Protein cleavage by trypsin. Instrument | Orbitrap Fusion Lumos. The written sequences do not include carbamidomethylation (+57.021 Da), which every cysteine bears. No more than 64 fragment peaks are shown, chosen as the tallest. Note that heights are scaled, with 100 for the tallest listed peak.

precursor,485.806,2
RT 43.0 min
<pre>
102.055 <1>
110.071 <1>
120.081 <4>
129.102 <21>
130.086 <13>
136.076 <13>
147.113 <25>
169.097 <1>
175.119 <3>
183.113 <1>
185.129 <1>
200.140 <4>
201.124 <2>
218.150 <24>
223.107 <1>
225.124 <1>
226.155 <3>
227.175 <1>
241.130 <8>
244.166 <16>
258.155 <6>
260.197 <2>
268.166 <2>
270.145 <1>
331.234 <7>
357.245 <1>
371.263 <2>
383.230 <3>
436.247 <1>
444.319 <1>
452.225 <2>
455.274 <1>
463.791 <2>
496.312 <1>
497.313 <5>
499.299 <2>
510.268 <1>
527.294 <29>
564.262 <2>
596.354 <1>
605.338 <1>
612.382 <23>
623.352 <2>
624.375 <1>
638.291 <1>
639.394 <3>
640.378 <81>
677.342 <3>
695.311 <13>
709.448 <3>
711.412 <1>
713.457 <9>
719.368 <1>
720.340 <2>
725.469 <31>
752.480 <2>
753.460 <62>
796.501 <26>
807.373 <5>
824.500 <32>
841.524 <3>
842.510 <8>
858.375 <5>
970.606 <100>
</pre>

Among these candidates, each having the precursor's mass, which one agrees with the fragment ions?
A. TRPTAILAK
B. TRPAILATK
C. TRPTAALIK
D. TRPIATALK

A fits best. Matched b and y ion counts: 10 for A, 4 for B, 8 for C and 8 for D.

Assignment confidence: almost certain
Ions assigned: y1-H2O 129.10; y1-NH3 130.09; y1 147.11; internal AI 185.13; y2-H2O 200.14; y2-NH3 201.12; y2 218.15; internal IL 227.18; b2-NH3 241.13; b2 258.16; internal PTA 270.15; y3 331.23; internal PTAI 383.23; y4 444.32; internal PTAIL 496.31; a5 499.30; b5-NH3 510.27; b5 527.29; a6 612.38; b6-NH3 623.35; b6 640.38; y7 713.46; a7 725.47; b7 753.46; a8 796.50; b8 824.50; prec 970.61
Likely co-fragmented peptide: LYGGEGYGR [z=2] - y1 175.12; y4 452.23; y6 638.29; y7 695.31; y8 858.38